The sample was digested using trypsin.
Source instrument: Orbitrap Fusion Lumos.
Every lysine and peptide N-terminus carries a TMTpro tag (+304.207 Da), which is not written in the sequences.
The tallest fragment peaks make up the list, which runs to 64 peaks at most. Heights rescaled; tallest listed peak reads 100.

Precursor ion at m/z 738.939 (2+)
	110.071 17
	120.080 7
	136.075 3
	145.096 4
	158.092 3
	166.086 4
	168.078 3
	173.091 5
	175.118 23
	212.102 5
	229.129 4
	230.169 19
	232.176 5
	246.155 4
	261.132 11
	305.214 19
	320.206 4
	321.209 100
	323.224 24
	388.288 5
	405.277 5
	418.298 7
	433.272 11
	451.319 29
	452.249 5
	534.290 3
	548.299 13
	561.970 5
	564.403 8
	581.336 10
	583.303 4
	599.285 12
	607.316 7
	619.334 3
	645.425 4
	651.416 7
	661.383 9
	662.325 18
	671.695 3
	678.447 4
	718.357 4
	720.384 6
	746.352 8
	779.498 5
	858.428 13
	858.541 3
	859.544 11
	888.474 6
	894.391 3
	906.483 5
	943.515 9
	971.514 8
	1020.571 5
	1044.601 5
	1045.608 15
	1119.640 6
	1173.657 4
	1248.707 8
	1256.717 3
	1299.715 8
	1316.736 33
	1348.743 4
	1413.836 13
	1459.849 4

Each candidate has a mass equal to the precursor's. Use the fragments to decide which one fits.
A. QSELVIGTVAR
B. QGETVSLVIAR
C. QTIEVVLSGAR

B - QGETVSLVIAR.

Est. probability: 0.99
Fragment ions: 175.12 y1, 305.21 intact tag, 433.27 b1, 720.38 b4, 888.47 b6-H2O, 405.28 a1, 1044.60 y10, 906.48 b6, 229.13 y2-NH3, 246.16 y2, 858.54 y8, 158.09 y1-NH3, 619.33 b3